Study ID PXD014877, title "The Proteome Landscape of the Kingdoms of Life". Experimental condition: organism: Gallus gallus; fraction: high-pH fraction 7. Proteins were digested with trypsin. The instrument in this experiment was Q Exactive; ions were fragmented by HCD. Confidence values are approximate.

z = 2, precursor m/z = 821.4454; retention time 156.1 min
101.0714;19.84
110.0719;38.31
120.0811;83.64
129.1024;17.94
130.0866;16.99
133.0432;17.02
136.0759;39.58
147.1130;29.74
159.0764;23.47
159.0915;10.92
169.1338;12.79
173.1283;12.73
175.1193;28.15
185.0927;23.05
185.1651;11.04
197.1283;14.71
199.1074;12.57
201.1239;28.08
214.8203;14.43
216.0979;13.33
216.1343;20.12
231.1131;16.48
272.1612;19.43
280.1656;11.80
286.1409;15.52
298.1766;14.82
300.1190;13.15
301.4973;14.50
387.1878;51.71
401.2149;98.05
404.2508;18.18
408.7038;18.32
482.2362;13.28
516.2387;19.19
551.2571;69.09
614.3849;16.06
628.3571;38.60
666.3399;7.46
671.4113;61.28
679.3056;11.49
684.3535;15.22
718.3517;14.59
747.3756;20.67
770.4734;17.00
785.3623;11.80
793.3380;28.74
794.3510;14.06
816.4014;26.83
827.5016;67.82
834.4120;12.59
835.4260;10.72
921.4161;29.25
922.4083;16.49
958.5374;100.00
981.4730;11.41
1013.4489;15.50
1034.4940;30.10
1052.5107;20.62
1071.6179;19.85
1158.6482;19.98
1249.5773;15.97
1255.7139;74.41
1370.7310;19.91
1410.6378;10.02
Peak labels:
  147.1130 y1 +K
  404.2508 y4 +SAV
  614.3849 y6 +PI
  671.4113 y7 +G
  770.4734 y8 +V
  827.5016 y9 +G
  958.5374 y10 +M
  1071.6179 y11 +I
  1158.6482 y12 +S
  1255.7139 y13 +P
  628.3571 y13(2+)
  1370.7310 y14 +D
  159.0764 b2 +TG
  272.1612 b3 +I
  387.1878 b4 +D
  684.3535 b7 +PSI
  129.1024 y1-H2O
  130.0866 y1-NH3
  666.3399 b7-H2O
  280.1656 internal PSI-H2O
  286.1409 internal GID
  298.1766 internal PSI
  300.1190 internal DPS
Sequences that fit:
* TGIDPSIMGVGPISAVK	high
Modified residues: none
Elemental formula: C72H124N18O23S
Calculated mass: 1640.8807 Da
Explained intensity: 42%
Cleavages seen: 12 of 16
Source protein: Acetyl-CoA acetyltransferase 2 (ACAT2, A0A8V0XH76)
Protein positions: 349-365
Taxon: Gallus gallus
Precursor neutral mass: 1640.876 Da
Specificity: one end was not made by the enzyme
Residues whose order the peaks leave open: T1-G2, P12-I13, S14-V16